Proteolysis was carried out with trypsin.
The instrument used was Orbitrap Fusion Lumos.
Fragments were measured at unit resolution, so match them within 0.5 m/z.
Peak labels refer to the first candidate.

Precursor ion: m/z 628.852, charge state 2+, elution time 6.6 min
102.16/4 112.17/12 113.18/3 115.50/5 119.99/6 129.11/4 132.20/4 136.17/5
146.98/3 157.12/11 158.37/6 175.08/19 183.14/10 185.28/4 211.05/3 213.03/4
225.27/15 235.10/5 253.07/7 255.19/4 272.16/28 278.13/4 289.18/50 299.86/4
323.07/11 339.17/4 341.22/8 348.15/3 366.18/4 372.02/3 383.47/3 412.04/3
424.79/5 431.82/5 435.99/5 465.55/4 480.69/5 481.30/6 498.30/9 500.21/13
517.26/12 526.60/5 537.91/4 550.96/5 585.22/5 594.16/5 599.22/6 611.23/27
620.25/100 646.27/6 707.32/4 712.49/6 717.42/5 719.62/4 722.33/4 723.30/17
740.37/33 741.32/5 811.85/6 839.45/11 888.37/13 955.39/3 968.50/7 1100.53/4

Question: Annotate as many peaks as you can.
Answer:
  129.11 a1
  157.12 y1-H2O
  175.08 y1
  253.07 b2-NH3
  272.16 y2-NH3
  289.18 y2
  341.22 a3
  481.30 b4-NH3
  498.30 b4
  500.21 y4-NH3
  517.26 y4
  611.23 b5
  620.25 p-H2O++
  646.27 y5
  722.33 b6-H2O
  723.30 b6-NH3
  740.37 b6
  839.45 b7
  888.37 y7
  968.50 b8
  1100.53 y9

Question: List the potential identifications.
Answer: RIVELEVENR
Certainty: very high